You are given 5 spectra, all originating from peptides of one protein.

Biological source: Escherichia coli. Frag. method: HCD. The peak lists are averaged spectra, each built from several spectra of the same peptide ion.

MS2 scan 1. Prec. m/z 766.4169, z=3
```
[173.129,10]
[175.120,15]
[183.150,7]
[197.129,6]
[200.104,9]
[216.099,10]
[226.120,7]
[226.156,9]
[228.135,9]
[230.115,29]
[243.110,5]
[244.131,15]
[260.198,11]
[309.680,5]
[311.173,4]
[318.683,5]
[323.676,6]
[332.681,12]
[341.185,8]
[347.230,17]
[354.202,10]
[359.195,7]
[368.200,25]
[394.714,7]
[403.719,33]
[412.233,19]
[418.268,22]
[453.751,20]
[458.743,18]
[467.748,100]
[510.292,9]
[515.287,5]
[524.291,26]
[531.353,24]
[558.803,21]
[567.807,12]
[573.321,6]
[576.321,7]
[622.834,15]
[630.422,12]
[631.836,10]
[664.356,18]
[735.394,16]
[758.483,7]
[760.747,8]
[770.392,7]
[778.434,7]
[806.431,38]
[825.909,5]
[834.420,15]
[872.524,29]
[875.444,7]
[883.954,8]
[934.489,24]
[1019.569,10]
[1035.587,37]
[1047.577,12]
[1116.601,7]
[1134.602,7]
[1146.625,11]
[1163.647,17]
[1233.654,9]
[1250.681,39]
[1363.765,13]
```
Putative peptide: EALRGHAAQLSQYNQVLASLK - secure
Matched peaks: internal AQ = 200.10, internal SQ = 216.10, internal QV = 228.14, internal NQ = 243.11, y2 = 260.20, b6-H2O^2 = 323.68, b6^2 = 332.68, y3 = 347.23, b7-H2O^2 = 359.20, b7^2 = 368.20, b8-H2O^2 = 394.71, b8^2 = 403.72, y4 = 418.27, b9-H2O^2 = 458.74, b9^2 = 467.75, b10-H2O^2 = 515.29, b10^2 = 524.29, y5 = 531.35, b11-H2O^2 = 558.80, b11^2 = 567.81, y10-H2O^2 = 573.32, b12-H2O^2 = 622.83, y6 = 630.42, b12^2 = 631.84, b6 = 664.36, b7 = 735.39, y7 = 758.48, prec-NH3^3 = 760.75, b14^2 = 770.39, a8 = 778.43, b8 = 806.43, b15-NH3^2 = 825.91, b15^2 = 834.42, y8 = 872.52, b16-NH3^2 = 875.44, b16^2 = 883.95, b9 = 934.49, a10 = 1019.57, y9 = 1035.59, b10 = 1047.58, b11-H2O = 1116.60, b11 = 1134.60, y10-NH3 = 1146.63, y10 = 1163.65, y11-NH3 = 1233.65, y11 = 1250.68, y12 = 1363.77

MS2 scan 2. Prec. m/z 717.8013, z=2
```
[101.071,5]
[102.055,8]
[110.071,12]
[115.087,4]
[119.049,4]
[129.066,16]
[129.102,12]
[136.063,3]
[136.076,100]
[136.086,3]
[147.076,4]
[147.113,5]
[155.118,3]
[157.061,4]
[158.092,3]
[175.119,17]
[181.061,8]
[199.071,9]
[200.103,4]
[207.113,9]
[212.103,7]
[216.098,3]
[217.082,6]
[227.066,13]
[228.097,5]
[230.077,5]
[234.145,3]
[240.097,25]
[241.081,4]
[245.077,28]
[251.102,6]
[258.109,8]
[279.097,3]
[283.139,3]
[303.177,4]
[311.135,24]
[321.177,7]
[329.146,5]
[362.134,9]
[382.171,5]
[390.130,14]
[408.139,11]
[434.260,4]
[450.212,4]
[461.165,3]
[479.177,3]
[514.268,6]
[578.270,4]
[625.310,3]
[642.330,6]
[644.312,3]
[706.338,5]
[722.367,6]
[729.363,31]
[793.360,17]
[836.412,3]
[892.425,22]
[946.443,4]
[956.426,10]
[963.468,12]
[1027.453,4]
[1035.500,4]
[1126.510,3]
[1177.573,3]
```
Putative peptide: EDYAYSQQM[Oxidation]QR - secure
Matched peaks: imm(Q) = 101.07, a1 = 102.06, imm(Y) = 136.08, y1-NH3 = 158.09, y1 = 175.12, internal SQ = 216.10, a2 = 217.08, b2-H2O = 227.07, b2 = 245.08, internal YS = 251.10, internal DY = 279.10, y2 = 303.18, b3-H2O = 390.13, b3 = 408.14, y3 = 450.21, b4-H2O = 461.17, b4 = 479.18, y4-CH4SO = 514.27, y4 = 578.27, y5-CH4SO = 642.33, y6-CH4SO = 729.36, y6 = 793.36, y7-CH4SO = 892.43, y7 = 956.43, y8-CH4SO = 963.47, y8 = 1027.45

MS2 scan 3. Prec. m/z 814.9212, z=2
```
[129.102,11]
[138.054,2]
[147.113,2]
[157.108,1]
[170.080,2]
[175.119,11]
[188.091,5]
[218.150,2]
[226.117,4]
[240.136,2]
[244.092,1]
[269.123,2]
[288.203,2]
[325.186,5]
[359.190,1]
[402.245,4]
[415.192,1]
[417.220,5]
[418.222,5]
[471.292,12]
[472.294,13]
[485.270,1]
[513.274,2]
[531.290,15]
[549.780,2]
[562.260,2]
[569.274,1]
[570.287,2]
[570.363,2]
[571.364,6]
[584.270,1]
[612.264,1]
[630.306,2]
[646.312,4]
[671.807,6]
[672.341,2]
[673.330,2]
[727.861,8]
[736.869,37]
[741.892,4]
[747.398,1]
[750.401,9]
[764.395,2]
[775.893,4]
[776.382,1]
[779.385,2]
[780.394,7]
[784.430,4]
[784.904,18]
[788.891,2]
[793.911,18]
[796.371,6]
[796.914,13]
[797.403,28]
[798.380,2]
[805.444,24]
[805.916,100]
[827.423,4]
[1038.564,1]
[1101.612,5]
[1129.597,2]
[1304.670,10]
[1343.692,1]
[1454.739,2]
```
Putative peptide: EREAIVERDEVGAR - secure
Matched peaks: y1-H2O = 157.11, y1 = 175.12, b2-NH3 = 269.12, y4 = 402.25, b3 = 415.19, y5-H2O = 513.27, y5 = 531.29, b9^2 = 549.78, y6 = 646.31, y12^2 = 672.34, b13^2 = 727.86, y13-NH3^2 = 741.89, y13^2 = 750.40, prec-H2O^2 = 805.92, b7 = 827.42, y12 = 1343.69, b13 = 1454.74

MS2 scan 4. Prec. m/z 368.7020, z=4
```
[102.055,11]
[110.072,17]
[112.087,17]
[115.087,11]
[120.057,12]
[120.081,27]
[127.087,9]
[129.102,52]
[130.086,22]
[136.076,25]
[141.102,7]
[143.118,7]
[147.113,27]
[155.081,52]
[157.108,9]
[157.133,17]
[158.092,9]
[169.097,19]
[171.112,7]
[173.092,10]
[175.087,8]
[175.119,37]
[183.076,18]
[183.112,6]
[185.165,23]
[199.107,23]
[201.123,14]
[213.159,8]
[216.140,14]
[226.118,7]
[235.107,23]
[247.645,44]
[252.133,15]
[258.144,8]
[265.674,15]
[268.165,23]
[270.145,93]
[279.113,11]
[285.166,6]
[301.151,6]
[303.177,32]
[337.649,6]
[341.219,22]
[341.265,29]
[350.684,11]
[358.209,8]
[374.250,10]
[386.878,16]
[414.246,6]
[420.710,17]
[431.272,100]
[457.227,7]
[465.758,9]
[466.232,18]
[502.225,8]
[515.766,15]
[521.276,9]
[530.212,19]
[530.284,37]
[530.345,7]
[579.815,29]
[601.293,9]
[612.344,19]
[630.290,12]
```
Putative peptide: EAIVERDEVGARK - secure
Matched peaks: a1 = 102.06, imm(R-NH3) = 112.09, y1-H2O = 129.10, y1-NH3 = 130.09, y1 = 147.11, a2 = 173.09, b2-H2O = 183.08, y4^2 = 216.14, y5^2 = 265.67, internal GAR = 285.17, y3 = 374.25, y10^3 = 386.88, y4-NH3 = 414.25, y4 = 431.27, y8^2 = 465.76, internal ERDE = 530.21, y9^2 = 530.28, y5 = 530.35, y10^2 = 579.82

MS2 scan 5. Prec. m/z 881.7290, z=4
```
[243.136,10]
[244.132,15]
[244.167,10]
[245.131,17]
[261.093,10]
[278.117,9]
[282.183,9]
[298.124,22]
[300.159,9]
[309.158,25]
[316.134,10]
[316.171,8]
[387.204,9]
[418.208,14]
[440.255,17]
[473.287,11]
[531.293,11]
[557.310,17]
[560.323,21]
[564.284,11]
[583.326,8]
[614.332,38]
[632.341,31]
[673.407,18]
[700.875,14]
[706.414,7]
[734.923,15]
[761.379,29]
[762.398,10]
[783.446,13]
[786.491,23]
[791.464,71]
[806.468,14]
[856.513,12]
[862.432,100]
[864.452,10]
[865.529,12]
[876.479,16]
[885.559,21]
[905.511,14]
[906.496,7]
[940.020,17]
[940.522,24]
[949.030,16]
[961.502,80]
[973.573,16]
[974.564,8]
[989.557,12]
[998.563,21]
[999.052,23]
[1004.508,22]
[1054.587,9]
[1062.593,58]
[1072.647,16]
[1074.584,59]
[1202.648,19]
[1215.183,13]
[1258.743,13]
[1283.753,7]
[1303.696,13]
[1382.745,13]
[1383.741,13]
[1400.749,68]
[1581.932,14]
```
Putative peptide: DRKVDIKPFAIQGLPMSVQPTQLVTETLNER - secure
Matched peaks: internal PF = 245.13, internal PMS-H2O = 298.12, internal PMS = 316.13, internal PFA = 316.17, y3 = 418.21, internal PTQL = 440.26, y4 = 531.29, internal PFAIQ = 557.31, b5 = 614.33, y5 = 632.34, y12^2 = 700.88, b12^2 = 706.41, b13^2 = 734.92, y6 = 761.38, b14^2 = 791.46, y7 = 862.43, b16^2 = 905.51, b17-H2O^2 = 940.02, b17-NH3^2 = 940.52, b17^2 = 949.03, y8 = 961.50, b18-H2O^2 = 989.56, b18^2 = 998.56, b18^2 isotope = 999.05, b19^2 = 1062.59, y9 = 1074.58, y10 = 1202.65, b11 = 1283.75, y11 = 1303.70, y12-H2O = 1382.75, y12-H2O isotope = 1383.74, y12 = 1400.75, b14 = 1581.93

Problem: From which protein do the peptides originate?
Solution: Chromosome partition protein MukB (mukB, P22523).

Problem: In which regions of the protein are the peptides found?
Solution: DRKVDIKPFAIQGLPMSVQPTQLVTETLNER (113-143), EREAIVERDEVGAR (639-652), EAIVERDEVGARK (641-653), EDYAYSQQMQR (941-951), EALRGHAAQLSQYNQVLASLK (1005-1025).

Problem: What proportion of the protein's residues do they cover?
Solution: 78 out of 1486 residues (5%).